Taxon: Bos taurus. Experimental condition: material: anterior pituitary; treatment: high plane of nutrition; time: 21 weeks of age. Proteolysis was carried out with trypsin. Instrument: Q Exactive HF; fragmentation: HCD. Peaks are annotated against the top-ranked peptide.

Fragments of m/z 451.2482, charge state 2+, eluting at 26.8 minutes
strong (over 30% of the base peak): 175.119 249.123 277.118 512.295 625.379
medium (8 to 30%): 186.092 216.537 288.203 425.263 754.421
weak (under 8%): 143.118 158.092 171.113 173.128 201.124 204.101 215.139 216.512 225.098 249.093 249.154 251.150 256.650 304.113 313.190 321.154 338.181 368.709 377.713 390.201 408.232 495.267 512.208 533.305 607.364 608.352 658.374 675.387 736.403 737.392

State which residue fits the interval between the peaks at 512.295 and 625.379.
The match is leucine or isoleucine (L/I): gap 113.084, residue mass 113.084.

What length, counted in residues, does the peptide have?
The peptide has 7 residues.

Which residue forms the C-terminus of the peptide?
Arginine (R)

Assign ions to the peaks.
158.092 -> y1-NH3, 173.128 -> int. IS-CO, 175.119 -> y1, 201.124 -> int. IS, 225.098 -> int. SH, 249.123 -> a2, 251.150 -> int. HI, 256.650 -> y4++, 277.118 -> b2, 288.203 -> y2, 313.190 -> y5++, 338.181 -> int. ISH, 368.709 -> y6-H2O++, 377.713 -> y6++, 390.201 -> b3, 408.232 -> y3-NH3, 425.263 -> y3, 495.267 -> y4-NH3, 512.295 -> y4, 607.364 -> y5-H2O, 608.352 -> y5-NH3, 625.379 -> y5, 737.392 -> y6-NH3, 754.421 -> y6

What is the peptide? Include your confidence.
FEISHIR - 0.98

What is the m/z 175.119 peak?
The ion y1 accounts for m/z 175.119: the last residue (R), charge 1+.

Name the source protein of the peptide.
PGM2 protein (PGM2, A6QQ11), residues 528 to 534 (not unique: other genes encoding it, 1).